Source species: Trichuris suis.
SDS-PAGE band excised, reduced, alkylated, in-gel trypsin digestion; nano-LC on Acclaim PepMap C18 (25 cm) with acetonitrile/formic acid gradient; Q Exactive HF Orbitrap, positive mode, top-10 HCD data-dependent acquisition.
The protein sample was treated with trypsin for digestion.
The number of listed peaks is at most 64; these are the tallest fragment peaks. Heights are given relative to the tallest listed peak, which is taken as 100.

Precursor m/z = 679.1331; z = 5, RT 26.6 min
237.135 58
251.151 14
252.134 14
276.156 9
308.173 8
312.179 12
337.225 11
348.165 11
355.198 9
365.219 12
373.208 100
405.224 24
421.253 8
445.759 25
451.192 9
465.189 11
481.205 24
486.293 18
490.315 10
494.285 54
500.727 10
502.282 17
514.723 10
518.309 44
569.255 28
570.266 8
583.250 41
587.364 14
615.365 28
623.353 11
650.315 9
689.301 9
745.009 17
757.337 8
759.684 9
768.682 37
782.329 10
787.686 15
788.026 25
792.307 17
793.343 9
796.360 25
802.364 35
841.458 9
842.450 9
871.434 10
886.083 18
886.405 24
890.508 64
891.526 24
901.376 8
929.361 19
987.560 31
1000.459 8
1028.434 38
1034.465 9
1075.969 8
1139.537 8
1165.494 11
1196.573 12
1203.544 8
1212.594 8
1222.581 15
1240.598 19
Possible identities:
  HVEDHC(pam)HVHPDADGYRPPVATPPGIHIPEK, more likely than not, 70%
Assigned peaks:
237.135 58 b2
251.151 14 IH internal
252.134 14 PPG internal
276.156 9 y2
308.173 8 GIH internal
312.179 12 y5^2
337.225 11 none
348.165 11 b3-H2O
355.198 9 y3-H2O
365.219 12 PPVA internal
373.208 100 y3
405.224 24 PGIH internal
421.253 8 none
445.759 25 y8^2
451.192 9 none
465.189 11 b7^2
481.205 24 b4
486.293 18 y4
490.315 10 none
494.285 54 y9^2
500.727 10 none
502.282 17 none
514.723 10 b8^2
518.309 44 PGIHI internal
569.255 28 none
570.266 8 none
583.250 41 b9^2
587.364 14 none
615.365 28 PPGIHI internal
623.353 11 y5
650.315 9 none
689.301 9 b11^2
745.009 17 b19^3
757.337 8 none
759.684 9 none
768.682 37 b20^3
782.329 10 b13^2
787.686 15 none
788.026 25 none
792.307 17 b6
793.343 9 none
796.360 25 none
802.364 35 b21^3
841.458 9 none
842.450 9 none
871.434 10 none
886.083 18 b24^3
886.405 24 none
890.508 64 y8
891.526 24 none
901.376 8 a7
929.361 19 b7
987.560 31 y9
1000.459 8 none
1028.434 38 b8
1034.465 9 none
1075.969 8 none
1139.537 8 none
1165.494 11 b9
1196.573 12 none
1203.544 8 none
1212.594 8 none
1222.581 15 none
1240.598 19 none